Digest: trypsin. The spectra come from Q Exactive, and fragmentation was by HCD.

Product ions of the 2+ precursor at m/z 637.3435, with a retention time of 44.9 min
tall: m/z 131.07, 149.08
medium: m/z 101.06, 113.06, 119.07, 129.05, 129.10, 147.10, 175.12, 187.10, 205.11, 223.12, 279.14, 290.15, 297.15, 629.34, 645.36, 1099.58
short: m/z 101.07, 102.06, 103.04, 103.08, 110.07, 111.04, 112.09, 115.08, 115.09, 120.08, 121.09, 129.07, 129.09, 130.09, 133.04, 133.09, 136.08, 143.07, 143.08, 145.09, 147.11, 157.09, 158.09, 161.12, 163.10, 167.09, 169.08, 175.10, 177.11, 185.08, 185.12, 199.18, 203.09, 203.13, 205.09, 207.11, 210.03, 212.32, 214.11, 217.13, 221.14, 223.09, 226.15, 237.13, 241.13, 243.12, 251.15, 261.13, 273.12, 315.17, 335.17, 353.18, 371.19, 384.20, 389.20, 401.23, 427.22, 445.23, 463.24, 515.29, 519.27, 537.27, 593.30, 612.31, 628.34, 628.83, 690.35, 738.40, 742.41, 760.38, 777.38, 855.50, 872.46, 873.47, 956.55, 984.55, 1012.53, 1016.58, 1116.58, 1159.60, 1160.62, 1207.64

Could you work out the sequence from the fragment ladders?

The precursor, m/z 637.3435 with charge state 2+, has neutral mass 1272.672 Da.

y series, read from the C-terminus, beginning at water plus a proton (19.018):
y1 175.12: +156.10 = R
y2 290.15: +115.03 = D
y(n) 645.36: +355.21 = a gap, left open
y(n) 760.38: +115.02 = D
y(n) 873.47: +113.09 = L/I
Spacing between the final y ion and MH+: 400.21 = a gap, left open

b series from the N-terminal end, starting value H+ (1.007):
b(n) 401.23: +400.22 = a gap, left open
b(n) 629.34: +228.11 = perhaps D + L/I, or E + V, or M + P (order unknown)
b(n) 742.41: +113.07 = L/I
b(n) 855.50: +113.09 = L/I
b(n) 984.55: +129.05 = E
b(n) 1099.58: +115.03 = D
Interval from the last b ion to the full peptide (MH+ less H2O): 156.09 = R

Putting the steps together: [400.22 Da]LDLLEDR. This is not a full sequence. Leu and Ile weigh the same, so both are written L.

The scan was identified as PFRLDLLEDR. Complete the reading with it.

The gap of 400.22 is PFR, calculated 400.222.
Whole peptide: calculated 1272.683 Da, measured 1272.672.

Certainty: 0.90
What each peak is: 102.06 (imm(E)), 112.09 (imm(R-NH3)), 120.08 (imm(F)), 158.09 (y1-NH3), 175.12 (y1), 217.13 (a2), 273.12 (y2-NH3), 290.15 (y2), 384.20 (b3-NH3), 401.23 (b3), 515.29 (y8++), 612.31 (b5-NH3), 628.34 (precursor-H2O++), 628.83 (precursor-NH3++), 629.34 (b5), 645.36 (y5), 742.41 (b6), 760.38 (y6), 855.50 (b7), 873.47 (y7), 956.55 (a8), 984.55 (b8), 1012.53 (y8-NH3), 1099.58 (b9), 1159.60 (y9-NH3)